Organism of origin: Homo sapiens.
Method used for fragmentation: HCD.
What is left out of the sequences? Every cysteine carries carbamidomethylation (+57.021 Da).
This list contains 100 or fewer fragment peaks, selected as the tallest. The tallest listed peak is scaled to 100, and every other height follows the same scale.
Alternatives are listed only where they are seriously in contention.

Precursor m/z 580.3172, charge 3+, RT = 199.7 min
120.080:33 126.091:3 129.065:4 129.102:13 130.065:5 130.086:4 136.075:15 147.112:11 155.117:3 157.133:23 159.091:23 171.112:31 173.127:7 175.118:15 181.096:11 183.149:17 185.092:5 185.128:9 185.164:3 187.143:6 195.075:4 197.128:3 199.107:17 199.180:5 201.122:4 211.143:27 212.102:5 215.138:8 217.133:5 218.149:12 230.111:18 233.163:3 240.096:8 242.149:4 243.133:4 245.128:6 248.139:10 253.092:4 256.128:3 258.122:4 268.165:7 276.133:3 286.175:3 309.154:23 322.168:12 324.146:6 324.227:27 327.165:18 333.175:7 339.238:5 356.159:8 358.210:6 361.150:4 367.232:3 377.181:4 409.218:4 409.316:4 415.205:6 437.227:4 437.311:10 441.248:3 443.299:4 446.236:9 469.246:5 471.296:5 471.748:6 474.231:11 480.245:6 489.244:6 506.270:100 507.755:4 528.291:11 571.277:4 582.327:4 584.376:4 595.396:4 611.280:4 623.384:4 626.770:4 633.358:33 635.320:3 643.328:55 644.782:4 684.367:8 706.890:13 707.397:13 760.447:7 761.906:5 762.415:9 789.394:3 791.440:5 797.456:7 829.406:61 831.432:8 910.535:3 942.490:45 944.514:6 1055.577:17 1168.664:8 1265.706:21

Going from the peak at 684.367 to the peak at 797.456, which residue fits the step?
Gap of 113.089 observed, consistent with residue mass 113.084 for leucine or isoleucine (L/I).

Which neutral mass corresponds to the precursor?
Using (m/z − 1.00728) × 3, the mass is 1737.930 Da.

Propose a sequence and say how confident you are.
1. PTQFPLILWHPYAR	0.99

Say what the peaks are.
y4 at 506.270 | y6 at 829.406 | y5 at 643.328 | y7 at 942.490 | y10^2+ at 633.358 | F immonium at 120.080 | a2 at 171.112 | internal PL at 211.143 | internal PLI at 324.227 | b3-H2O at 309.154 | W immonium at 159.091 | y10 at 1265.706 | b3 at 327.165 | internal TQ at 230.111 | b2 at 199.107 | y8 at 1055.577 | internal PL-CO at 183.149 | Y immonium at 136.075 | y1 at 175.118 | y11^2+ isotope at 707.397 | y11^2+ at 706.890 | y5^2+ at 322.168 | b4 at 474.231 | b2-H2O at 181.096 | y8^2+ at 528.291 | internal QF-CO at 248.139 | internal PLIL at 437.311 | y12-NH3^2+ at 762.415 | a4 at 446.236 | b6 at 684.367 | y9 at 1168.664 | internal PLILWH at 760.447 | b7 at 797.456 | y4-NH3^2+ at 245.128 | y6^2+ at 415.205 | internal FPL at 358.210 | internal WH at 324.146 | y7^2+ at 471.748 | y4-NH3 at 489.244 | internal TQ-H2O at 212.102 | internal FPLI at 471.296 | internal LWH at 437.227 | internal PLILW at 623.384 | y3 at 409.218 | internal TQF at 377.181 | b8 at 910.535 | internal QF at 276.133

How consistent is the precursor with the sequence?
The mass error is -3.3 ppm, as the calculated m/z is 580.3191.

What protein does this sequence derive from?
Protein Niban 2 (NIBAN2, Q96TA1), residues 155 to 168.

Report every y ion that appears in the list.
y1, y3, y4, y5, y6, y7, y8, y9, y10 and y11.

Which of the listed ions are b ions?
b2, b3, b4, b6, b7 and b8.